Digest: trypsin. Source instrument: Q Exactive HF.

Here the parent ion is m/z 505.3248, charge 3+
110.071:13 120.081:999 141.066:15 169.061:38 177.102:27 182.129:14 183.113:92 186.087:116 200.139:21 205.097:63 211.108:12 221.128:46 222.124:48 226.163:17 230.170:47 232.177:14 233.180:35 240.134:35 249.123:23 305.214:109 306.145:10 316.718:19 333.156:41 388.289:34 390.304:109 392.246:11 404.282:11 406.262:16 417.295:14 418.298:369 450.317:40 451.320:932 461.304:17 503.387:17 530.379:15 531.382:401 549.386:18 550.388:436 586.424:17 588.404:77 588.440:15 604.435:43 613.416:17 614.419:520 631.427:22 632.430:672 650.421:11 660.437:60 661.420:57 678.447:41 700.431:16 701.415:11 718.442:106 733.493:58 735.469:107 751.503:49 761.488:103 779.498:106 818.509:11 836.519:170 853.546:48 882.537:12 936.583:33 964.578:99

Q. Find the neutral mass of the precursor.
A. Result 1512.953 Da; calc: (m/z − 1.00728) × 3.

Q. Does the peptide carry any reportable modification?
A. Yes, the peptide has a TMTpro tag on the N-terminus and a TMTpro tag on K8.

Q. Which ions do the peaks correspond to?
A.
  451.320 y1 +K[TMTpro]
  226.163 y1++
  550.388 y2 +V
  678.447 y3 +Q
  735.469 y4 +G
  882.537 y5 +F
  418.298 b1 +[TMTpro]-I
  531.382 b2 +L
  632.430 b3 +T
  779.498 b4 +F
  836.519 b5 +G
  964.578 b6 +Q
  660.437 y3-H2O
  661.420 y3-NH3
  718.442 y4-NH3
  614.419 b3-H2O
  761.488 b4-H2O
  818.509 b5-H2O
  390.304 a1
  503.387 a2
  604.435 a3
  751.503 a4
  936.583 a6
  177.102 FG-CO internal
  186.087 GQ internal
  205.097 FG internal
  221.128 TF-CO internal
  249.123 TF internal
  306.145 TFG internal
  333.156 FGQ internal
  120.081 immonium F
  305.214 whole tag

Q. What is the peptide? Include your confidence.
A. [TMTpro]-ILTFGQVK[TMTpro] (prob. 0.99)

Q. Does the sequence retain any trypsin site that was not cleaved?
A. Zero missed sites.

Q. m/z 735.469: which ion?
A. m/z 735.469: y4, the last 4 residues (GQVK), charge 1+.